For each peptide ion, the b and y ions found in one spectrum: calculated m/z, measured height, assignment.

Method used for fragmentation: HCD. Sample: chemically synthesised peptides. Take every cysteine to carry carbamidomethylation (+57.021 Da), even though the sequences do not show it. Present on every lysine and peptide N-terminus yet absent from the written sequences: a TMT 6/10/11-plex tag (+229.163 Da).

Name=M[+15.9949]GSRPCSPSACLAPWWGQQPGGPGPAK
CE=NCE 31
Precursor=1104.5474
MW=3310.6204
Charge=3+
#1 (349.724 5) = y5²⁺
#2 (376.276 11) = y1
#3 (377.206 1) = b1
#4 (378.234 2) = y6²⁺
#5 (447.313 1) = y2
#6 (455.271 28) = y8²⁺
#7 (519.301 3) = y9²⁺
#8 (544.366 10) = y3
#9 (601.387 5) = y4
#10 (638.802 1) = b10²⁺
#11 (677.360 1) = b4
#12 (698.440 20) = y5
#13 (704.880 7) = y12²⁺
#14 (718.818 7) = b11²⁺
#15 (755.461 10) = y6
#16 (775.360 12) = b12²⁺
#17 (810.878 40) = b13²⁺
#18 (812.483 10) = y7
#19 (846.446 25) = y14²⁺
#20 (859.405 4) = b14²⁺
#21 (881.965 4) = y15²⁺
#22 (909.536 100) = y8
#23 (952.444 16) = b15²⁺
#24 (1037.594 7) = y9
#25 (1045.484 11) = b16²⁺
#26 (1073.995 5) = b17²⁺
#27 (1138.024 12) = b18²⁺
#28 (1146.083 1) = y20²⁺
#29 (1165.653 3) = y10
#30 (1202.053 35) = b19²⁺
#31 (1222.674 21) = y11
#32 (1276.598 2) = b10
#33 (1279.090 2) = b21²⁺
#34 (1307.601 5) = b22²⁺
#35 (1408.753 6) = y12
#36 (1468.218 1) = y26²⁺
#37 (1468.683 2) = b26²⁺
#38 (1549.712 3) = b12
#39 (1594.833 2) = y13
#40 (1620.749 15) = b13
#41 (1691.885 7) = y14
#42 (1762.923 1) = y15
#43 (1903.881 1) = b15

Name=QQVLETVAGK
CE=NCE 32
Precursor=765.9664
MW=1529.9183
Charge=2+
#1 (358.229 92) = b1
#2 (376.276 57) = y1
#3 (433.297 67) = y2
#4 (486.287 100) = b2
#5 (504.334 82) = y3
#6 (585.356 93) = b3
#7 (603.403 27) = y4
#8 (698.440 52) = b4
#9 (704.450 67) = y5
#10 (827.482 73) = b5
#11 (833.493 60) = y6
#12 (928.530 44) = b6
#13 (946.577 86) = y7
#14 (1027.599 33) = b7
#15 (1045.646 45) = y8
#16 (1098.636 34) = b8
#17 (1155.657 14) = b9
#18 (1173.704 52) = y9

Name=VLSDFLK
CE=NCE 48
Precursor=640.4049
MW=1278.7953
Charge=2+
#1 (329.239 100) = b1
#2 (376.276 64) = y1
#3 (442.323 29) = b2
#4 (489.360 19) = y2
#5 (529.355 12) = b3
#6 (636.428 20) = y3
#7 (644.382 63) = b4
#8 (751.455 4) = y4
#9 (791.450 10) = b5
#10 (838.487 8) = y5
#11 (904.534 2) = b6
#12 (951.571 5) = y6

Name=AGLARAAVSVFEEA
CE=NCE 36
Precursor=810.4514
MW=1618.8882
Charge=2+
#1 (219.098 7) = y2
#2 (301.207 18) = b1
#3 (348.140 3) = y3
#4 (420.766 7) = b7²⁺
#5 (470.301 11) = b8²⁺
#6 (495.209 4) = y4
#7 (513.817 40) = b9²⁺
#8 (542.350 5) = b4
#9 (563.351 50) = b10²⁺
#10 (636.885 56) = b11²⁺
#11 (698.451 4) = b5
#12 (701.406 100) = b12²⁺
#13 (765.927 54) = b13²⁺
#14 (769.488 2) = b6
#15 (840.525 3) = b7
#16 (939.594 5) = b8
#17 (1026.626 10) = b9
#18 (1125.694 14) = b10
#19 (1272.763 7) = b11
#20 (1319.695 8) = y13
#21 (1401.805 5) = b12

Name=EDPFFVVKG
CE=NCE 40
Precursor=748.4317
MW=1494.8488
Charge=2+
#1 (359.213 23) = b1
#2 (433.297 21) = y2
#3 (474.240 100) = b2
#4 (532.366 23) = y3
#5 (571.292 4) = b3
#6 (631.434 12) = y4
#7 (718.361 15) = b4
#8 (778.502 9) = y5
#9 (865.429 22) = b5
#10 (925.571 4) = y6
#11 (964.498 11) = b6
#12 (1022.624 23) = y7
#13 (1063.566 4) = b7

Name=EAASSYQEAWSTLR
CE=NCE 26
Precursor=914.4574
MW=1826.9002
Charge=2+
#1 (175.119 66) = y1
#2 (288.203 9) = y2
#3 (359.213 100) = b1
#4 (389.251 9) = y3
#5 (430.250 62) = b2
#6 (476.283 22) = y4
#7 (501.287 69) = b3
#8 (588.319 38) = b4
#9 (662.362 16) = y5
#10 (675.351 26) = b5
#11 (733.399 68) = y6
#12 (838.414 24) = b6
#13 (862.442 17) = y7
#14 (966.473 27) = b7
#15 (990.500 18) = y8
#16 (1095.516 57) = b8
#17 (1153.564 20) = y9
#18 (1166.553 51) = b9
#19 (1240.596 26) = y10
#20 (1327.628 46) = y11
#21 (1352.632 19) = b10
#22 (1398.665 36) = y12
#23 (1469.702 54) = y13
#24 (1540.712 5) = b12

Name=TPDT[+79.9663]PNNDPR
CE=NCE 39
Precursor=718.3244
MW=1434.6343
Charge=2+
#1 (175.119 11) = y1
#2 (272.172 100) = y2
#3 (331.218 16) = b1
#4 (543.298 10) = b3
#5 (712.337 8) = y6
#6 (1164.477 2) = b8

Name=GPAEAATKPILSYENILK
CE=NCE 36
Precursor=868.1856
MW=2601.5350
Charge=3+
#1 (287.192 25) = b1
#2 (376.276 73) = y1
#3 (384.244 2) = b2
#4 (455.282 7) = b3
#5 (489.360 48) = y2
#6 (584.324 29) = b4
#7 (592.856 100) = b8²⁺
#8 (602.444 14) = y3
#9 (641.382 11) = b9²⁺
#10 (655.361 18) = b5
#11 (697.924 59) = b10²⁺
#12 (716.487 27) = y4
#13 (726.398 20) = b6
#14 (754.466 52) = b11²⁺
#15 (797.982 26) = b12²⁺
#16 (827.446 14) = b7
#17 (845.529 24) = y5
#18 (879.514 13) = b13²⁺
#19 (888.555 11) = y11²⁺
#20 (939.079 8) = y12²⁺
#21 (944.035 24) = b14²⁺
#22 (974.598 9) = y13²⁺
#23 (1001.057 51) = b15²⁺
#24 (1008.593 24) = y6
#25 (1010.116 12) = y14²⁺
#26 (1057.599 22) = b16²⁺
#27 (1074.638 7) = y15²⁺
#28 (1095.625 46) = y7
#29 (1110.156 3) = y16²⁺
#30 (1114.141 11) = b17²⁺
#31 (1158.683 16) = y17²⁺
#32 (1184.704 11) = b8
#33 (1208.709 31) = y8
#34 (1321.793 6) = y9
#35 (1394.841 3) = b10
#36 (1418.846 59) = y10
#37 (1507.925 3) = b11